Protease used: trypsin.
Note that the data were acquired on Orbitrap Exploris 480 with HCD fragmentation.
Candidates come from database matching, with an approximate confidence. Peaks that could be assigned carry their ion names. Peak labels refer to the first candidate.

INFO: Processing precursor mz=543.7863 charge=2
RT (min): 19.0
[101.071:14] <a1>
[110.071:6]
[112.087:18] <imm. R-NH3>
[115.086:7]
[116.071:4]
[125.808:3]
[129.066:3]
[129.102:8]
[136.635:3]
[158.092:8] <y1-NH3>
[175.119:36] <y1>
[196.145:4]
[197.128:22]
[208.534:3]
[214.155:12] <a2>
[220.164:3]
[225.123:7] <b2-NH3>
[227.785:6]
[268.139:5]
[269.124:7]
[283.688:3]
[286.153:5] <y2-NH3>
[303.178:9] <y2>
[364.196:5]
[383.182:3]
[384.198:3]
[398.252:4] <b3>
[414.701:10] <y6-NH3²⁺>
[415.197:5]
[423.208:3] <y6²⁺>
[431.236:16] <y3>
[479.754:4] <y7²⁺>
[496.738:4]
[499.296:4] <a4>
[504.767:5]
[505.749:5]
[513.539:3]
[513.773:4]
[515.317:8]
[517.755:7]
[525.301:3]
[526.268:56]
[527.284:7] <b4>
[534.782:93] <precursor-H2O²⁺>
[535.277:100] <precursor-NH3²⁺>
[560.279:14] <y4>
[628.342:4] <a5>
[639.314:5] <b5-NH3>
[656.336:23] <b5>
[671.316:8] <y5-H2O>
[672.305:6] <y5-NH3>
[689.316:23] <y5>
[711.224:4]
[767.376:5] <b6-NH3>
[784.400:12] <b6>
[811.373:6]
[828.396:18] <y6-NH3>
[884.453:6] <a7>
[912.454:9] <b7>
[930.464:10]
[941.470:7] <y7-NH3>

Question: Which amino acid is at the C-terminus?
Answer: Arginine [R].

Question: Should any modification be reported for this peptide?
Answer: Modifications to report: none.

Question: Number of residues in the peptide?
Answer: Residue count: 8.

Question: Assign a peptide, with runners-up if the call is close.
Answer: QLREEQQR - confident, 99%